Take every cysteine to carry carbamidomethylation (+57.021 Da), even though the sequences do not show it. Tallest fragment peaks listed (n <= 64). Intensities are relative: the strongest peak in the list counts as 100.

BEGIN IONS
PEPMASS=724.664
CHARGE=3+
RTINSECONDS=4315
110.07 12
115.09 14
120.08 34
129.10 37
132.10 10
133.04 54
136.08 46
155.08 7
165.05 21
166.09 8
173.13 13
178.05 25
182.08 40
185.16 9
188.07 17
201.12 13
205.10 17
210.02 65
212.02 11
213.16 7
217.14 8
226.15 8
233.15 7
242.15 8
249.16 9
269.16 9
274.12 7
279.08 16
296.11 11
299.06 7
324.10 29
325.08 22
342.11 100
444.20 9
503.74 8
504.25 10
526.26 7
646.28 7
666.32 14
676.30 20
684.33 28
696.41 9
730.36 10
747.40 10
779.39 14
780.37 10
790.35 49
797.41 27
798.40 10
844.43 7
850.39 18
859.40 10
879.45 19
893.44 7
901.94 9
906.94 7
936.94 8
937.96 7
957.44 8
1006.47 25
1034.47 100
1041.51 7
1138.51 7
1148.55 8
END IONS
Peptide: AFERGDNPFPKNADGTICY (99%)
Molecular formula: C95H138N26O31S
Matched intensity: 48%
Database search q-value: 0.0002
Protein's organism: Homo sapiens
Neutral mass: 2170.970 Da
Fragment ions: {"Imm-F": 120.08, "Imm-C(cam)": 133.04, "Imm-Y": 136.08, "y(1)": 182.08, "y(2)-H2O": 324.10, "y(2)": 342.11, "b(8)^2+": 444.20, "int PKNAD": 526.26, "b(6)": 676.30, "b(14)^2+": 780.37, "b(7)": 790.35, "b(16)-H2O^2+": 850.39, "b(16)^2+": 859.40, "b(17)-H2O^2+": 906.94, "a(9)": 1006.47, "b(9)": 1034.47, "y(10)": 1138.51}

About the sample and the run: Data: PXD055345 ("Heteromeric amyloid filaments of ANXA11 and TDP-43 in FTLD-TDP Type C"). Derived from Homo sapiens. Experimental condition: material: prefrontal cortex, sarkosyl-insoluble filament extract; clinical group: FTLD-TDP type C; extract: sarkosyl-insoluble, chymotrypsin digest; fraction: 4. The sample was digested using chymotrypsin. These are HCD spectra acquired on Q Exactive Plus.